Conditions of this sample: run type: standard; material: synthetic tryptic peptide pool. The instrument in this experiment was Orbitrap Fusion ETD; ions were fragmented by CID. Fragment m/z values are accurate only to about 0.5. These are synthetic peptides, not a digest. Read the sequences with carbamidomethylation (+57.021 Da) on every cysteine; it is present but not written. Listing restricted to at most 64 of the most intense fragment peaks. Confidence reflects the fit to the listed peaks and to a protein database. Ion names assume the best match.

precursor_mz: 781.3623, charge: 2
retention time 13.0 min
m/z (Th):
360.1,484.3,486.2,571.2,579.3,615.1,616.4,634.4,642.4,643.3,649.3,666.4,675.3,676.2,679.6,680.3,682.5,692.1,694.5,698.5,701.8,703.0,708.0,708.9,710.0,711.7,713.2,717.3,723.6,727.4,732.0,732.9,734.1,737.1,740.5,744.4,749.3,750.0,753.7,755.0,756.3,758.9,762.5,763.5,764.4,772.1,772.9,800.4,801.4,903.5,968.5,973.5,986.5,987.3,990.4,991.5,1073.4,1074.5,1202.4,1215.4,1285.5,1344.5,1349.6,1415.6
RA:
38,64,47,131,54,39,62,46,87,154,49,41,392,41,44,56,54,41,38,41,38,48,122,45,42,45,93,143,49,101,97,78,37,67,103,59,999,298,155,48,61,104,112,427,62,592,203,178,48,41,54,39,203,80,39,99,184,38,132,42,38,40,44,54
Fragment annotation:
- b_3, 360.1
- y_4, 484.3
- y_5, 571.2
- y_6, 642.4
- y_13++, 675.3
- y_7, 713.2
- y_14++, 732.0
- b_7-H2O, 744.4
- b_7, 762.5
- precursor-H2O++, 772.1
- y_8, 800.4
- y_8 isotope, 801.4
- y_10-H2O, 968.5
- b_10-H2O, 973.5
- y_10, 986.5
- y_10 isotope, 987.3
- b_10, 991.5
- y_11, 1073.4
- y_11 isotope, 1074.5
- y_12, 1202.4
- b_13, 1344.5
- y_13, 1349.6
- b_14, 1415.6
Peptide call: VIM(ox)ESGESAASHEAK 0.99
Elemental formula: C63H104N18O26S
Monoisotopic mass: 1560.7090 Da
Intensity explained: 40%
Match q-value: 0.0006
Residues whose order the peaks leave open: G6-E7, H12-E13